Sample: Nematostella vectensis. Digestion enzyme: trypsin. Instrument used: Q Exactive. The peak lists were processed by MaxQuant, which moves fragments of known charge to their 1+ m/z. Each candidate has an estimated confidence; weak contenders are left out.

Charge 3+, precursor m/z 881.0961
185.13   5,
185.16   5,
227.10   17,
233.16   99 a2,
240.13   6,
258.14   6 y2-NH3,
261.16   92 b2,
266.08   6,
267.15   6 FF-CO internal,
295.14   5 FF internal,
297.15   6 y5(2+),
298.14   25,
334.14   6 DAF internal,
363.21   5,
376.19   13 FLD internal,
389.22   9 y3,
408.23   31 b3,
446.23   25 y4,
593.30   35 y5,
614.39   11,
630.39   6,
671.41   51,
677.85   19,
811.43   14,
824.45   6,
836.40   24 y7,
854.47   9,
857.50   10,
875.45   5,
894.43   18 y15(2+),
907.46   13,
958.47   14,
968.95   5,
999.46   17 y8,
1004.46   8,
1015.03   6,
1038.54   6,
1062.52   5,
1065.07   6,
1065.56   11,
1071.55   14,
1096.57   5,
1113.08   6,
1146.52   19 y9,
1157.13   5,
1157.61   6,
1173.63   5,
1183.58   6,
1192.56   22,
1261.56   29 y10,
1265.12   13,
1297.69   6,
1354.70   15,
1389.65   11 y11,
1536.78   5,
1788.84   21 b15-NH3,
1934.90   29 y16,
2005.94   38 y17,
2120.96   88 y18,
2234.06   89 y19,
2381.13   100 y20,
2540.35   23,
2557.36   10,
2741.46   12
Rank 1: IFFLDAFGNVQKDFYNEFGNQK
How sure: high
Alternative assignments: n/a
Precursor mass error: +0.6 ppm
Explained intensity: 65%
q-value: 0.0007
Observed mass: 2640.266 Da